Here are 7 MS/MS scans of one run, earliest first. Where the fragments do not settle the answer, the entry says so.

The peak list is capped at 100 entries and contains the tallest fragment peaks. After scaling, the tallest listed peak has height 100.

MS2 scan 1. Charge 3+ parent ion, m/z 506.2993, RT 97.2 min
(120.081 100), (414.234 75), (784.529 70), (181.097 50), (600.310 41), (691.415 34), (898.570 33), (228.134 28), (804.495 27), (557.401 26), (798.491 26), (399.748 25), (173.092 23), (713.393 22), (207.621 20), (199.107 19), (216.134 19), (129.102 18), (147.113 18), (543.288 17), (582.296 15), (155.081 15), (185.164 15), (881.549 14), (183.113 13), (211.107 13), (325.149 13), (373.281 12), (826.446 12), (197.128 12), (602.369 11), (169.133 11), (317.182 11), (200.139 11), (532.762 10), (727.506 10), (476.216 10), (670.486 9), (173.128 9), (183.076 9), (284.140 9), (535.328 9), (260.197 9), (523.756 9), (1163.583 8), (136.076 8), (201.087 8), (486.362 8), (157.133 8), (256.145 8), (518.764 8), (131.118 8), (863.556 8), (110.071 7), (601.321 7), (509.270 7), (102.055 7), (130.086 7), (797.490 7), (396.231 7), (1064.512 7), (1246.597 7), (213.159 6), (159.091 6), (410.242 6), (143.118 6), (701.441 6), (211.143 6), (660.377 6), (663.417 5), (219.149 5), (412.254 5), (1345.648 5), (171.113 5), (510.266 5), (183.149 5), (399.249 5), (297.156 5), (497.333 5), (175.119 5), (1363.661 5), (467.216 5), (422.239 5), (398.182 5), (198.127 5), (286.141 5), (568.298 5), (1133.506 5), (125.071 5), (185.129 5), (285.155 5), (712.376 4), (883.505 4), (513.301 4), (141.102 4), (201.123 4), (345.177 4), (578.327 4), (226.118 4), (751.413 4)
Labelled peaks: 600.310 (y7), 691.415 (b8), 804.495 (b9), 713.393 (y8), 129.102 (y1-H2O), 147.113 (y1), 543.288 (y6), 535.328 (b6), 130.086 (y1-NH3), 211.143 (b2), 663.417 (a8), 183.149 (a2), 422.239 (b5), 883.505 (y10)
Sequence: LPPGGIVGIIGPNGAGK 0.99
PTMs: none; Precursor error: -0.8 ppm; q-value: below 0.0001; Neutral mass: 1515.876 Da; Order not shown by the fragments: L1-P2, P3-G5, P12-G16
Likely interfering peptide: LNGGLAILLK, 2+, precursor 506.33. Ions: 228.134 (b2), 260.197 (y2), 285.155 (b3), 373.281 (y3), 486.362 (y4), 557.401 (y5), 670.486 (y6), 727.506 (y7), 784.529 (y8), 898.570 (y9)

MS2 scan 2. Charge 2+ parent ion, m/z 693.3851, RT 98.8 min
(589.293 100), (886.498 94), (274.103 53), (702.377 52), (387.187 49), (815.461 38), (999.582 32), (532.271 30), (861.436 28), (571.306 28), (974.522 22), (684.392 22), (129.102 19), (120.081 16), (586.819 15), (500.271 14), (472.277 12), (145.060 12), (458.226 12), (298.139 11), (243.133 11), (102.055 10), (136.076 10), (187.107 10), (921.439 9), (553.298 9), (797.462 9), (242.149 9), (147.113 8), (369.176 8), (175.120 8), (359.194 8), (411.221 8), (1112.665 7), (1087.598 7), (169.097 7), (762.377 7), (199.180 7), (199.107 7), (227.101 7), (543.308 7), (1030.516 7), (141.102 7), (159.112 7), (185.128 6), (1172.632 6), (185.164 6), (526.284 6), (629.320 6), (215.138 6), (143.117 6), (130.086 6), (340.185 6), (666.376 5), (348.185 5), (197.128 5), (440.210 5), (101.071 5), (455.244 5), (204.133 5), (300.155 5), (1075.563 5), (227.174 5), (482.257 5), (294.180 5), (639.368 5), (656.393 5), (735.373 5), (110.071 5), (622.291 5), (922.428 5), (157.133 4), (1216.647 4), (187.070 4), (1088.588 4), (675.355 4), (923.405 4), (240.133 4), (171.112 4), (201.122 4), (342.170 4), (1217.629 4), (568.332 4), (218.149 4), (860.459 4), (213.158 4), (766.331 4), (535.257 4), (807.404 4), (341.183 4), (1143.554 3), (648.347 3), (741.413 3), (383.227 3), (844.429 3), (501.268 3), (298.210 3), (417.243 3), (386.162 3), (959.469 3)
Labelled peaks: 589.293 (y7), 886.498 (y10), 274.103 (b3), 702.377 (y8), 387.187 (b4), 815.461 (y9), 999.582 (y11), 532.271 (y6), 571.306 (b6), 684.392 (b7), 129.102 (y1-H2O), 500.271 (b5), 472.277 (a5), 145.060 (b2), 243.133 (internal-EL), 102.055 (imm. E), 187.107 (y2-NH3), 553.298 (b6-H2O), 147.113 (y1), 369.176 (b4-H2O), 359.194 (a4), 1112.665 (y12), 199.180 (internal-LI-CO), 185.128 (internal-IA), 215.138 (internal-EL-CO), 143.117 (internal-LG-CO), 130.086 (y1-NH3), 666.376 (b7-H2O), 348.185 (y4), 204.133 (y2), 300.155 (internal-GEL), 227.174 (internal-LI), 482.257 (b5-H2O), 656.393 (a7), 157.133 (internal-IA-CO), 187.070 (internal-GE), 171.112 (internal-LG), 298.210 (internal-LIA)
Sequence: SGELIALLGPSGSGK 0.99
PTMs: none; Precursor error: -0.4 ppm; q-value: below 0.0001; Neutral mass: 1384.756 Da; Order not shown by the fragments: S1-G2, P10-S11, G12-S13
Likely interfering peptide: DVPTIVNLM(+15.99)PSGK, 2+, precursor 693.87. Ions: 526.284 (b5), 535.257 (y5), 762.377 (y7), 1172.632 (y11)

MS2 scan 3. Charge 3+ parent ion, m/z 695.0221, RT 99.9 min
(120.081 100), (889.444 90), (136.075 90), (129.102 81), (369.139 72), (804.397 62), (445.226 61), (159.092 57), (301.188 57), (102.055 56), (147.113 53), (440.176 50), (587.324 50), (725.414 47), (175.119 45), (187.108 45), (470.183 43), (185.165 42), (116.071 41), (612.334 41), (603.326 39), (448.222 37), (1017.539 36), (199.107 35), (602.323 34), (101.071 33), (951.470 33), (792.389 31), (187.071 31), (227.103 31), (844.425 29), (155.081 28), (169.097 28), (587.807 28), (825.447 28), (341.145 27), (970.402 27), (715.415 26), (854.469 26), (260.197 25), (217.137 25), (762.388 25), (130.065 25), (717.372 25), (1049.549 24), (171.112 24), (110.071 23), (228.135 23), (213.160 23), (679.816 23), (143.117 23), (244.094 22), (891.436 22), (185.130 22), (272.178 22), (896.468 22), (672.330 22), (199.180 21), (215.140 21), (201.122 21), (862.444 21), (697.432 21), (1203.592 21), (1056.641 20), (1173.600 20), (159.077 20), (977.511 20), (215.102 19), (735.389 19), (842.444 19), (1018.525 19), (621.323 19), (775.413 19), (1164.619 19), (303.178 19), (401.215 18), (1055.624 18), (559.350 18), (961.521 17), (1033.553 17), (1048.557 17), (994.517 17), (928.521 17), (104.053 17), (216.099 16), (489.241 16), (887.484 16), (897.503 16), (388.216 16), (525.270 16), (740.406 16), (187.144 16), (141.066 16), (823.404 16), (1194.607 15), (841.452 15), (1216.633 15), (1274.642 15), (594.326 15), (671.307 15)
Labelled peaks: 889.444 (y9), 129.102 (y1-H2O), 445.226 (y9++), 301.188 (y3), 102.055 (imm. E), 147.113 (y1), 725.414 (b8), 187.108 (y2-NH3), 612.334 (b7), 448.222 (y4), 101.071 (a2), 792.389 (y8), 825.447 (y9-CH4SO), 341.145 (internal-PEN), 228.135 (internal-GLG), 679.816 (y13++), 104.053 (imm. M), 216.099 (y4-NH3++), 1194.607 (b12), 594.326 (b7-H2O), 671.307 (y13-NH3++)
Sequence: AGLGELALPENEPGSSIM(+15.99)PGK 0.90
PTMs: oxidation on M18; Precursor error: +6.8 ppm; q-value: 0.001; Neutral mass: 2082.044 Da; Order not shown by the fragments: A1-A7, P9-E12, G14-I17, P19-G20

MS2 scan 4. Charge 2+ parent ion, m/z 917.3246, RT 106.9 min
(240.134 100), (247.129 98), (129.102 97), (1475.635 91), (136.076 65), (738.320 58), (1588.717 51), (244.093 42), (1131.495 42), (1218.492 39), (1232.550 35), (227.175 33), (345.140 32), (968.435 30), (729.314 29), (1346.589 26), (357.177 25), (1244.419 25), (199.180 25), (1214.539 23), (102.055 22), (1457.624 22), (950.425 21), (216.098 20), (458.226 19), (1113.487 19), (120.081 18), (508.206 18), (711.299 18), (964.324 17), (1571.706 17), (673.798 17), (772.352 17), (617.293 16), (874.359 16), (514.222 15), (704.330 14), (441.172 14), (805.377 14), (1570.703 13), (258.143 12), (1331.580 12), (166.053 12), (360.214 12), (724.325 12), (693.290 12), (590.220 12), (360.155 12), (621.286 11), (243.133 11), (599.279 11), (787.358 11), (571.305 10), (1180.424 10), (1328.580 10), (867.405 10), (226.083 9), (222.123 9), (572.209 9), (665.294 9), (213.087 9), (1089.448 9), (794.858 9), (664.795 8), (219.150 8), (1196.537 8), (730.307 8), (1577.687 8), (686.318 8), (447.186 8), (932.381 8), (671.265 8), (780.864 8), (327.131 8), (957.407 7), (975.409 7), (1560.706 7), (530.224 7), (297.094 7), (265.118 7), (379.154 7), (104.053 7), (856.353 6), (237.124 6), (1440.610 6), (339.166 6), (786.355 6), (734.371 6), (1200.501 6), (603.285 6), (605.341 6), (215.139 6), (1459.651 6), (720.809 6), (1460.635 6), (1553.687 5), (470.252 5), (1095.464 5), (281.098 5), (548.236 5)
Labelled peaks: 345.140 (b4), 1244.419 (y13), 102.055 (a1), 441.172 (b6-H2O), 590.220 (b7), 1180.424 (y13-CH4SO), 572.209 (b7-H2O), 327.131 (b4-H2O), 104.053 (imm. M), 281.098 (y2)
Sequence: ESAGGGMPGGM(+15.99)GGMGGMDMM 0.20; else ESAGGGMPGGMGGM(+15.99)GGMDMM 0.15; else ESAGGGMPGGMGGMGGM(+15.99)DMM 0.10; else ESAGGGMPGGMGGMGGMDM(+15.99)M 0.10; else something unlisted 0.45
Positional isomers that this scan does not fully resolve.
Neutral mass: 1832.635 Da
Likely interfering peptide: EKPDFSTYYTNELLD, 2+, precursor 917.92. Ions: 247.129 (y2), 258.143 (b2), 360.214 (y3), 617.293 (b5), 704.330 (b6), 805.377 (b7), 867.405 (y7), 968.435 (b8), 1131.495 (b9), 1232.550 (b10), 1346.589 (b11), 1475.635 (b12), 1588.717 (b13)

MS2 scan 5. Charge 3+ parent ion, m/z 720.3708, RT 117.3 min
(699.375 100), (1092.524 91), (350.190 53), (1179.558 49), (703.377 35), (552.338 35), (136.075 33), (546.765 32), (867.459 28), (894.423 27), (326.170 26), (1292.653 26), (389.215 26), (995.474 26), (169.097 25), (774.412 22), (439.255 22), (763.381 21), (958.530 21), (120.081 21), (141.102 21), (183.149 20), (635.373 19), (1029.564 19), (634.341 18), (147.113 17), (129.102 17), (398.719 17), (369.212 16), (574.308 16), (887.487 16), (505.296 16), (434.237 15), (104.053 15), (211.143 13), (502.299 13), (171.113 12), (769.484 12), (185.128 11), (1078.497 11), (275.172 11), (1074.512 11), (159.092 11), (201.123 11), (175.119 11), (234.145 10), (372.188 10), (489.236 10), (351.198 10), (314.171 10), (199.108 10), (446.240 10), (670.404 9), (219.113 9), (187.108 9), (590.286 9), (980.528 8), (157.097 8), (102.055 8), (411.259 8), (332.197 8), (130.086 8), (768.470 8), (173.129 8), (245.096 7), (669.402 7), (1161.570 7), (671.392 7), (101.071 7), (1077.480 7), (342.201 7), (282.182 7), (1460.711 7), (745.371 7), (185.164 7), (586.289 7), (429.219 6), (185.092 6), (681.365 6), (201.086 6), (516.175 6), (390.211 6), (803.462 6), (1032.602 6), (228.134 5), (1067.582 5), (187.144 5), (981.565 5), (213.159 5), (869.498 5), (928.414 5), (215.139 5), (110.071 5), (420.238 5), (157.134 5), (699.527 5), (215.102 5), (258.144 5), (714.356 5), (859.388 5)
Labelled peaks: 699.375 (b6), 1092.524 (y10), 1179.558 (y11), 552.338 (b5), 546.765 (y10++), 867.459 (b8), 894.423 (y8), 326.170 (b3), 1292.653 (y12), 995.474 (y9), 169.097 (internal-PA), 439.255 (b4), 763.381 (y7), 141.102 (internal-PA-CO), 183.149 (a2), 635.373 (b6-CH4SO), 634.341 (y6), 147.113 (y1), 129.102 (y1-H2O), 369.212 (internal-PALS), 505.296 (y5), 104.053 (imm. M), 211.143 (b2), 171.113 (internal-PT-CO), 185.128 (internal-AL), 1074.512 (y10-H2O), 201.123 (internal-LS), 234.145 (y2), 489.236 (y9-H2O++), 199.108 (internal-PT), 590.286 (y11++), 157.097 (internal-SP-CO), 102.055 (imm. E), 411.259 (a4), 130.086 (y1-NH3), 173.129 (internal-LS-CO), 245.096 (internal-M(+15.99)P), 342.201 (internal-IDI), 282.182 (internal-PAL), 745.371 (y7-H2O), 429.219 (internal-LM(+15.99)PA), 185.092 (internal-SP), 681.365 (b6-H2O), 803.462 (b8-CH4SO), 1067.582 (b10), 187.144 (internal-TL-CO), 215.139 (internal-TL), 157.134 (internal-AL-CO)
Sequence: PIDILM(+15.99)PALSPTMEEGTLSK 0.99
PTMs: oxidation on M6; Precursor error: +0.2 ppm; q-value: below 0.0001; Neutral mass: 2158.091 Da; Order not shown by the fragments: P1-I2, P7-A8, G16-L18

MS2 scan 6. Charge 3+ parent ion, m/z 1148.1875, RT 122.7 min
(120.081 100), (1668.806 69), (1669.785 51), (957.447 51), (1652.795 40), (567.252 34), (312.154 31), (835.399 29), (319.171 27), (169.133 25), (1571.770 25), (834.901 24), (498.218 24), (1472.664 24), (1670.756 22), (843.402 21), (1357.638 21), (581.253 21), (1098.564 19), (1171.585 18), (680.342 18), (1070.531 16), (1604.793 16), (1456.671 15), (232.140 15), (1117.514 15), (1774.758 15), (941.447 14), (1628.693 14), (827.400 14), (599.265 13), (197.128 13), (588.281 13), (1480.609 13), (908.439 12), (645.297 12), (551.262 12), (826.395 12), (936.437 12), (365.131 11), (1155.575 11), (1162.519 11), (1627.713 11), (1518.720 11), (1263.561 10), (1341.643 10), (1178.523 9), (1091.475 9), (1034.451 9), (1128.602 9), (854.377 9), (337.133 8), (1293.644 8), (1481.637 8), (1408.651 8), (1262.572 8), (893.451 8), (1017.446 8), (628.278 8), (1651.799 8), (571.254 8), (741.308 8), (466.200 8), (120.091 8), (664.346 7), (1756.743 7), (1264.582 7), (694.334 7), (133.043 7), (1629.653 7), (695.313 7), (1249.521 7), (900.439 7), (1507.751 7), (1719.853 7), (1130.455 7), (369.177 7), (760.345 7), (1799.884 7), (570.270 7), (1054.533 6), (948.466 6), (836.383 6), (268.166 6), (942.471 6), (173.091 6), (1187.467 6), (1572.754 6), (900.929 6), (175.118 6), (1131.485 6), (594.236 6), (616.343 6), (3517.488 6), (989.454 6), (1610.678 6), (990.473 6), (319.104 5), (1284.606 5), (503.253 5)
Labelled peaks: 120.081 (imm. F), 1668.806 (y15), 957.447 (y8), 567.252 (y5), 312.154 (internal-PVD), 835.399 (y15++ iso1), 319.171 (y3), 169.133 (internal-PV-CO), 834.901 (y15++), 498.218 (internal-PVDGE), 1472.664 (y13), 843.402 (y7), 1357.638 (y12), 1171.585 (y10), 680.342 (y6), 1070.531 (y9), 1604.793 (y15-CH4SO), 232.140 (y2), 1774.758 (b17), 599.265 (internal-PVDGET), 197.128 (internal-PV), 588.281 (b6), 1480.609 (b15), 908.439 (y16++), 645.297 (b7), 826.395 (y15-NH3++), 1162.519 (b12), 1627.713 (b16), 1263.561 (b13), 1091.475 (b11), 1034.451 (b10), 854.377 (b9-NH3), 1293.644 (y12-CH4SO), 893.451 (y8-CH4SO), 1017.446 (b10-NH3), 628.278 (b7-NH3), 571.254 (b6-NH3), 466.200 (y4), 1756.743 (b17-H2O), 133.043 (imm. C(cam)), 369.177 (internal-PVDG), 570.270 (b6-H2O), 268.166 (b3-H2O), 173.091 (b2), 175.118 (y1), 616.343 (y6-CH4SO), 1610.678 (b16-NH3), 319.104 (internal-TC(+57.02)G), 503.253 (y5-CH4SO)
Sequence: ATIGNMGPEYGATC(+57.02)GFFPVDGETINYLTM(+15.99)SGR 0.99
PTMs: carbamidomethylation on C14 and oxidation on M29; Precursor error: +2.6 ppm; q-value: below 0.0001; Neutral mass: 3441.541 Da; Order not shown by the fragments: A1-T2, I3-M6, P8-Y10, C14-G15, P18-V19, G21-E22

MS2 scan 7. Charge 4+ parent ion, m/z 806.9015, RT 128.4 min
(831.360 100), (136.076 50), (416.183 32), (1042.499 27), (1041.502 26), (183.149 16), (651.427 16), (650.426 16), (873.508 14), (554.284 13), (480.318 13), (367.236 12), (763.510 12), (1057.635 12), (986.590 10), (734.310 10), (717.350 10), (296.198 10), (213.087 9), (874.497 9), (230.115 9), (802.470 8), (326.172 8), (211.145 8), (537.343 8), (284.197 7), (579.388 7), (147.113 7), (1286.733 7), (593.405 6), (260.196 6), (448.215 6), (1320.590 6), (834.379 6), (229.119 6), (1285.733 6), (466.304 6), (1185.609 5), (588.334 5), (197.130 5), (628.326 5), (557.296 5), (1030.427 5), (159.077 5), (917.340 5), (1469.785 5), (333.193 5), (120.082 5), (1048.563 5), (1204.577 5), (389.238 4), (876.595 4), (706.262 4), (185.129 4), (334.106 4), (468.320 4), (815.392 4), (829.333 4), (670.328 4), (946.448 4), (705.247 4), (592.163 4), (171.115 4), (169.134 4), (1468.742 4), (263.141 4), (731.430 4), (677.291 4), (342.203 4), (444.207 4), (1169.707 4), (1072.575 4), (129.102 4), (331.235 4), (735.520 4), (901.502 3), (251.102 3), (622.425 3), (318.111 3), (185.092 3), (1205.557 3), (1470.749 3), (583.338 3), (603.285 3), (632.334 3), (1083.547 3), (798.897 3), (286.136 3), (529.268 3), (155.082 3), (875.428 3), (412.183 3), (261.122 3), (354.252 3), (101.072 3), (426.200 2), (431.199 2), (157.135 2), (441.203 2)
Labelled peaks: 831.360 (y8), 136.076 (imm. Y), 416.183 (y8++), 1042.499 (y10 iso1), 1041.502 (y10), 650.426 (b7), 554.284 (internal-PDLID), 480.318 (b5), 367.236 (internal-GIPV), 763.510 (b8), 734.310 (y7), 717.350 (internal-PDLIDY), 296.198 (internal-PVV), 326.172 (internal-PDL), 284.197 (b3), 579.388 (b6), 593.405 (internal-PVVAII), 448.215 (y4), 333.193 (y3), 1204.577 (y11), 876.595 (b9), 171.115 (b2), 677.291 (y6), 342.203 (internal-IID), 735.520 (a8), 441.203 (internal-DPDL)
Sequence: LGIPVVAIIDSNC(+57.02)DPDLIDYPIPGNDDASR 0.90
PTMs: carbamidomethylation on C13; Precursor error: +1.9 ppm; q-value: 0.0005; Neutral mass: 3223.577 Da; Order not shown by the fragments: L1-G2, P4-V5, D10-D19, P21-I22, N25-D26, A28-R30
Likely interfering peptide: SAAVDLAIAAAETVLAK, 2+, precursor 807.46. Ions: 147.113 (y1), 159.077 (b2), 230.115 (b3), 331.235 (y3), 444.207 (b5), 557.296 (b6), 731.430 (y7), 802.470 (y8), 873.508 (y9), 986.590 (y10), 1057.635 (y11), 1285.733 (y13)

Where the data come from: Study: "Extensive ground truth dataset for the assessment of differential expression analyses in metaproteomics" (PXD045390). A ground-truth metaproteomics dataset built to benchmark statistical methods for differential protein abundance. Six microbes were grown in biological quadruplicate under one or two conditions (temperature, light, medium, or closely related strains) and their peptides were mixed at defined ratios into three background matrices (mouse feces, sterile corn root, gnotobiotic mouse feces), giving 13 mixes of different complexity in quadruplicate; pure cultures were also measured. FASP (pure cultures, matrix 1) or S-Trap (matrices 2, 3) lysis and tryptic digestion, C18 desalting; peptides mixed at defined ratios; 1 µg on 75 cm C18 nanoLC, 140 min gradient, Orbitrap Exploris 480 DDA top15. Digested with trypsin. Peptides were fragmented with HCD and the spectra were recorded on Orbitrap Exploris 480.